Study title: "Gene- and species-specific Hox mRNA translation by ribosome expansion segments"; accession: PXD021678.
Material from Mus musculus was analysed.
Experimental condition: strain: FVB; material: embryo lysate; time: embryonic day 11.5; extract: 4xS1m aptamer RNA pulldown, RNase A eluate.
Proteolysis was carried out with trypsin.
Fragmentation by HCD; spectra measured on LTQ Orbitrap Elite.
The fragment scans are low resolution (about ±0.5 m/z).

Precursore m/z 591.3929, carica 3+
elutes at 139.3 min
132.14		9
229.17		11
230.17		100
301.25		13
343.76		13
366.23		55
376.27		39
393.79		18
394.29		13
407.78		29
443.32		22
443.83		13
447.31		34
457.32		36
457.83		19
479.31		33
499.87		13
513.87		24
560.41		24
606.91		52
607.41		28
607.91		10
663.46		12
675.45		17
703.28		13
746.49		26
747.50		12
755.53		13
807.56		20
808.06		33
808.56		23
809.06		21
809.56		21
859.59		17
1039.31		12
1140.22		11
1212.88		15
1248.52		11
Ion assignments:
* 376.27 = y1 +K[TMT6plex]
* 447.31 = y2 +A
* 560.41 = y3 +I
* 675.45 = y4 +D
* 746.49 = y5 +A
* 859.59 = y6 +L
* 479.31 = y7²⁺ +V
* 343.76 = b2²⁺ +[TMT6plex]-VK[TMT6plex]
* 407.78 = b3²⁺ +Q
* 457.32 = b4²⁺ +V
* 513.87 = b5²⁺ +L
* 1212.88 = b7 +AD
* 606.91 = b7²⁺
* 663.46 = b8²⁺ +I
* 301.25 = a1
* 747.50 = y5 M+1
Top candidate: [TMT6plex]-VK[TMT6plex]QVLADIAK[TMT6plex] (confidence 0.99)
Mods: a TMT 6/10/11-plex tag on the N-terminus, a TMT 6/10/11-plex tag on K2 and a TMT 6/10/11-plex tag on K10
Elemental formula: C73[13C]12H149N16[15N]3O20
Explained intensity: 45%
Cleavages seen: 8 of 9
Protein: La-related protein 7 (Larp7, Q05CL8)
Observed mass: 1771.157 Da